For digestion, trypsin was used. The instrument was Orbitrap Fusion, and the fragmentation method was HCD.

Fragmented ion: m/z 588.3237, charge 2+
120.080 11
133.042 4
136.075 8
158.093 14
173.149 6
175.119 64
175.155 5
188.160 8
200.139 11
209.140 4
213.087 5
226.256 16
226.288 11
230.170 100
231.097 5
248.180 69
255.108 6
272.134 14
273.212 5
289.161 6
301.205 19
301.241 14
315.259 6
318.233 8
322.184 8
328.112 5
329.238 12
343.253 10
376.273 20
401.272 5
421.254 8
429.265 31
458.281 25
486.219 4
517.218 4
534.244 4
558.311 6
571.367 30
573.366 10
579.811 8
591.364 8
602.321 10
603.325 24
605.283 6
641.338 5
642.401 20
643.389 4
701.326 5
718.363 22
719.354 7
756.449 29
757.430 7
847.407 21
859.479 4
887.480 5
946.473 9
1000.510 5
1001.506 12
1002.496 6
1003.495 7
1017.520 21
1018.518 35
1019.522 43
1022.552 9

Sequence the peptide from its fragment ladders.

For the precursor at m/z 588.3237 in charge state 2+, the neutral mass is 1174.633 Da.

Beginning at water plus a proton (19.018), read the y ions from the C-terminus:
y1 175.119: +156.101 = R
y2 289.161: +114.042 = N
y4 534.244: +245.083 = possibly M + N (order not shown)
y5 605.283: +71.039 = A
y6 718.363: +113.080 = L/I
y7 847.407: +129.044 = E
How far from the last y ion to MH+? 328.23 = V with the terminal +229.16

For the b series, read from the N-terminus and start from a proton (1.007):
b1 329.238: +328.231 = V with the terminal +229.16
b2 458.281: +129.043 = E
b3 571.367: +113.086 = L/I
b4 642.401: +71.034 = A
b5 756.449: +114.048 = N
b6 887.480: +131.031 = M
Spacing between the final b ion and MH+ minus water: 270.15 = possibly N + R (order not shown)

The matched peptide is (tmt)-VELANMNR, calculated mass 1174.633 Da. The masses do not tell L from I, so that choice is not read from the ladders.

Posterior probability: 99%
Interpreted peaks: 158.093 is y1-NH3, 175.119 is y1, 230.170 is intact tag, 272.134 is y2-NH3, 289.161 is y2, 301.241 is a1, 329.238 is b1, 458.281 is b2, 517.218 is y4-NH3, 534.244 is y4, 571.367 is b3, 579.811 is p-NH3++, 605.283 is y5, 642.401 is b4, 718.363 is y6, 756.449 is b5, 847.407 is y7, 887.480 is b6